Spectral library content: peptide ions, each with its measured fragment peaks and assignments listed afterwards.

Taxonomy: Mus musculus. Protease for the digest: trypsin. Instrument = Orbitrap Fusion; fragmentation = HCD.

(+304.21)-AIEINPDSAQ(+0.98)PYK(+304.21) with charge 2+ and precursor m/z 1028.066
112.960 Th, 4
121.331 Th, 5
124.169 Th, 4
136.101 Th, 5
138.055 Th, 13
138.449 Th, 4
142.928 Th, 5
172.562 Th, 5
173.500 Th, 100
211.168 Th, 7
230.170 Th, 12
233.181 Th, 8
249.051 Th, 6
257.299 Th, 6
305.216 Th, 13 whole tag
319.707 Th, 6
349.943 Th, 6
376.253 Th, 40 b_1
418.420 Th, 7
434.255 Th, 6
451.322 Th, 25 y_1
476.748 Th, 8
476.812 Th, 10
488.333 Th, 7
489.337 Th, 25 b_2
545.636 Th, 7
590.386 Th, 7 a_3
618.381 Th, 49 b_3
636.512 Th, 8
711.438 Th, 95 y_3
731.464 Th, 24 b_4
845.508 Th, 40 b_5
877.753 Th, 7
998.557 Th, 10 y_6
1186.603 Th, 7
1210.633 Th, 27 y_8
1344.704 Th, 17 b_10
1383.590 Th, 7
1725.619 Th, 8
1848.491 Th, 8
ID confidence: 98%

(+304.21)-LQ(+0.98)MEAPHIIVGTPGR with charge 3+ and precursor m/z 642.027
110.072 Th, 20 H immonium
136.076 Th, 12
149.559 Th, 16
149.570 Th, 18
159.092 Th, 16
175.119 Th, 11 y_1
207.124 Th, 26 int PH-CO
227.103 Th, 20
230.171 Th, 15
235.120 Th, 37 int PH
305.216 Th, 16 whole tag
312.168 Th, 25 y_3-NH3
329.194 Th, 12 y_3
388.289 Th, 11
404.218 Th, 13
418.300 Th, 18 b_1
429.727 Th, 18
451.322 Th, 55
461.306 Th, 11
487.264 Th, 27 y_5
489.264 Th, 15
489.765 Th, 16
503.262 Th, 12
542.794 Th, 19
546.396 Th, 17
547.343 Th, 28 b_2
556.793 Th, 49 b_7^2
586.333 Th, 34 y_6
613.336 Th, 11 b_8^2
645.464 Th, 18
649.423 Th, 27
678.384 Th, 27 b_3
699.417 Th, 76 y_7
711.367 Th, 15
766.464 Th, 14
807.426 Th, 62 b_4
812.501 Th, 51 y_8
878.465 Th, 100 b_5
949.560 Th, 22 y_9
1046.613 Th, 22 y_10
ID confidence: 99%

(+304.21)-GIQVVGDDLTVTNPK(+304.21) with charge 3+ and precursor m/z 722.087
110.072 Th, 10
136.076 Th, 13
173.499 Th, 85
196.064 Th, 8
201.124 Th, 10 int TV
213.088 Th, 7
239.453 Th, 7
244.095 Th, 6
249.160 Th, 14
253.170 Th, 6
256.237 Th, 7
261.635 Th, 7
305.215 Th, 13 whole tag
312.155 Th, 10
314.686 Th, 13
323.227 Th, 11
351.729 Th, 21
352.483 Th, 6
420.244 Th, 8
426.724 Th, 7
451.322 Th, 31 y_1
475.320 Th, 14 b_2
476.506 Th, 11
476.558 Th, 10
476.600 Th, 8
548.375 Th, 100 y_2
583.308 Th, 27
603.382 Th, 45 b_3
643.451 Th, 8
662.418 Th, 9 y_3
702.451 Th, 50 b_4
763.465 Th, 15 y_4
793.446 Th, 17
801.520 Th, 24 b_5
862.538 Th, 9 y_5
1005.523 Th, 12
1088.596 Th, 30 b_8
1152.618 Th, 10
1201.683 Th, 15 b_9
1284.723 Th, 14 b_10-H2O
ID confidence: 99%

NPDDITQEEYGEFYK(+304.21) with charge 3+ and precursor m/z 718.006
102.055 Th, 16 E immonium
120.081 Th, 59 F immonium
136.076 Th, 93 Y immonium
173.501 Th, 77
187.072 Th, 11 int GE
221.093 Th, 7 int YG
230.114 Th, 6 int TQ
230.171 Th, 8
241.082 Th, 11 int EE-H2O
259.093 Th, 8 int EE
283.145 Th, 13
307.695 Th, 7 y_2^2
328.114 Th, 17 int PDD
350.135 Th, 10 int EYG
413.204 Th, 6
441.199 Th, 6 int PDDI
442.158 Th, 20 b_4
450.318 Th, 13
451.321 Th, 100 y_1
476.607 Th, 6
476.652 Th, 9
476.689 Th, 6
524.237 Th, 6
527.247 Th, 8 a_5
542.247 Th, 6 int PDDIT
555.243 Th, 15 b_5
569.329 Th, 6
613.383 Th, 6
614.386 Th, 82 y_2
638.279 Th, 12 b_6-H2O
656.292 Th, 7 b_6
761.454 Th, 31 y_3
784.350 Th, 10 b_7
858.481 Th, 6
890.511 Th, 5
896.369 Th, 5 b_8-NH3
913.395 Th, 11 b_8
947.519 Th, 8 y_5
1024.426 Th, 8 b_9-H2O
1042.434 Th, 18 b_9
ID confidence: 99%